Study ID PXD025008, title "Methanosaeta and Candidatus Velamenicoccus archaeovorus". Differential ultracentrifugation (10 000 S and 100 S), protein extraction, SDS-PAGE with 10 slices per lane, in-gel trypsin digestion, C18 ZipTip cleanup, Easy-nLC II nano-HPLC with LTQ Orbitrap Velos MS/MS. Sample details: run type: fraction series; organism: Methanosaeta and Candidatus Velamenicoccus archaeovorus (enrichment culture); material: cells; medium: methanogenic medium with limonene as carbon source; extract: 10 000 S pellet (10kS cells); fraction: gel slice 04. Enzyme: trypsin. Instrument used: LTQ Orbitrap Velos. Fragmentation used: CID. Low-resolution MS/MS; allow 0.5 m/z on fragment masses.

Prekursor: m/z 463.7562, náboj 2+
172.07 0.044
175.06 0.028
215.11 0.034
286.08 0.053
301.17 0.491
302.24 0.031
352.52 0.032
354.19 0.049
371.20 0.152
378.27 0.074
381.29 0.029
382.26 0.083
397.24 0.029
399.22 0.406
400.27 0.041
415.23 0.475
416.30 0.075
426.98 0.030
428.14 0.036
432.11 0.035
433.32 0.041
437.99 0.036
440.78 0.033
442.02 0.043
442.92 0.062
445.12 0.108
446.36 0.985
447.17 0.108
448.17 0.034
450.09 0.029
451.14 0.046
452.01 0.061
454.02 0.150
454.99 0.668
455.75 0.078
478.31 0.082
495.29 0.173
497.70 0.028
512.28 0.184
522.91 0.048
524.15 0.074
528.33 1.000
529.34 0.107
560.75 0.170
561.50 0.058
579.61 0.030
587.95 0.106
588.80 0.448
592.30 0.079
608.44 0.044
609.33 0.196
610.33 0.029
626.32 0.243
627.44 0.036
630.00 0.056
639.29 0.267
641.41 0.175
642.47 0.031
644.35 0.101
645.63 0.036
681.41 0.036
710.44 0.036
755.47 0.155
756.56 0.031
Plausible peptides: {"GNNLLNPGK": "99%"}
Elemental formula: C39H67N13O13
Monoisotopic mass: 925.4981 Da
Mass error: -0.3 ppm
Cleavages seen: 5 of 8
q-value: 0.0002
Neutral mass: 925.498 Da
Fragment annotation: 301.17 -> y(3)+, 415.23 -> y(4)+, 528.33 -> y(5)+, 641.41 -> y(6)+, 755.47 -> y(7)+, 172.07 -> b(2)+, 286.08 -> b(3)+, 399.22 -> b(4)+, 512.28 -> b(5)+, 626.32 -> b(6)+, 397.24 -> y(4)-H2O+, 381.29 -> b(4)-H2O+, 382.26 -> b(4)-NH3+, 495.29 -> b(5)-NH3+, 609.33 -> b(6)-NH3+, 371.20 -> a(4)+, 454.99 -> precursor-H2O++, 400.27 -> b(4)+ isotope, 416.30 -> y(4)+ isotope, 529.34 -> y(5)+ isotope, 610.33 -> b(6)-NH3+ isotope, 627.44 -> b(6)+ isotope, 642.47 -> y(6)+ isotope, 756.56 -> y(7)+ isotope